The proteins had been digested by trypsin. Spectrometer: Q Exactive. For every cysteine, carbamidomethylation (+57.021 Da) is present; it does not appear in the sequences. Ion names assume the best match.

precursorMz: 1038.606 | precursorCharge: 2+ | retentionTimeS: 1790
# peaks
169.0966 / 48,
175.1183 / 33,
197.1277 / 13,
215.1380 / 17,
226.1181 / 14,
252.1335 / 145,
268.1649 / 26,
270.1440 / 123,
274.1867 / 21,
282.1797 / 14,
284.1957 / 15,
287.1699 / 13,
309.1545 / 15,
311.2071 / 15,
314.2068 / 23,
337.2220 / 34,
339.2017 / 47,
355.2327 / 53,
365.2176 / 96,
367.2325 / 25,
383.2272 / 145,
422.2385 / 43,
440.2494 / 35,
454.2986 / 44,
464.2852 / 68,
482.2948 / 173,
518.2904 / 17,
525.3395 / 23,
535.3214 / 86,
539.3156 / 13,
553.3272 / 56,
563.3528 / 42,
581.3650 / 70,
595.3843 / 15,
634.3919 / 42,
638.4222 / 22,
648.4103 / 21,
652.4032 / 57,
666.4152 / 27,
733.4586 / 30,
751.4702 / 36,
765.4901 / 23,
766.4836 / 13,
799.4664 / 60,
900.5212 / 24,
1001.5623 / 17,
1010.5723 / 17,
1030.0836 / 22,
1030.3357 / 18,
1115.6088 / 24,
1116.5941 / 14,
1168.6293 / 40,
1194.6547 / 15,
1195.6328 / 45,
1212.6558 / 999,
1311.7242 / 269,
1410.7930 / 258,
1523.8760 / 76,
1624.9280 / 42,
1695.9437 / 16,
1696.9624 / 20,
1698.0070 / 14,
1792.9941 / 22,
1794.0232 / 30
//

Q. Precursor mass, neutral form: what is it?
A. Mass (neutral) 2075.197 Da, computed as (m/z − 1.00728) × 2.

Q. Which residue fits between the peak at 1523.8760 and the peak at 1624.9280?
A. Gap 101.0520: threonine (T), residue mass 101.0477.

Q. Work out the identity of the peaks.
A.
  175.1183 y1
  518.2904 y4
  799.4664 y7
  900.5212 y8
  1001.5623 y9
  1115.6088 y10
  1212.6558 y11
  1311.7242 y12
  1410.7930 y13
  1523.8760 y14
  1624.9280 y15
  1695.9437 y16
  1792.9941 y17
  284.1957 b3
  553.3272 b6
  666.4152 b7
  765.4901 b8
  1194.6547 y11-H2O
  1195.6328 y11-NH3
  535.3214 b6-H2O
  648.4103 b7-H2O
  525.3395 a6
  638.4222 a7
  1030.0836 precursor-NH3²⁺
  169.0966 int. PA
  197.1277 int. VP
  215.1380 int. TI
  252.1335 int. PAT-H2O
  268.1649 int. GIP
  270.1440 int. PAT
  282.1797 int. IPA
  314.2068 int. TIV
  339.2017 int. GIPA
  383.2272 int. IPAT
  482.2948 int. PATIV
  581.3650 int. PATIVV

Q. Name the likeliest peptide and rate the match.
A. LGIPATIVVPNTTPALTIER 99%

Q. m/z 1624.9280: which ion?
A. m/z 1624.9280 = y15; the last 15 residues (TIVVPNTTPALTIER), charge 1+.